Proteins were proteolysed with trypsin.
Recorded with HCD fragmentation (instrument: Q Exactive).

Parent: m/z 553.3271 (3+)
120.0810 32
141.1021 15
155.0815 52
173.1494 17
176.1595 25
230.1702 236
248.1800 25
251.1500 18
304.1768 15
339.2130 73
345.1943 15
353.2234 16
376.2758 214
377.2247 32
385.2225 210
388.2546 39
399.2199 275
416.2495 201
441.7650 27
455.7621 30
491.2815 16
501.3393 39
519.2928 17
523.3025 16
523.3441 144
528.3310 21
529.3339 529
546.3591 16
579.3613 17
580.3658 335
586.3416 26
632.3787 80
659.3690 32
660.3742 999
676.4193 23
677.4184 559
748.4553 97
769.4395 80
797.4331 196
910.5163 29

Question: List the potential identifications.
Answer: (tmt)-WLMHLAPGFK(tmt) (almost certain, 99%)

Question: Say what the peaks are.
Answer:
120.0810 imm(F)
155.0815 int PG
230.1702 cleaved tag
251.1500 int HL
339.2130 y4^2
376.2758 y1
388.2546 a1
399.2199 b4^2
416.2495 b1
455.7621 b5^2
491.2815 b6^2
501.3393 a2
523.3441 y2
529.3339 b2
580.3658 y3
632.3787 a3
660.3742 b3
677.4184 y4
748.4553 y5
769.4395 a4
797.4331 b4
910.5163 b5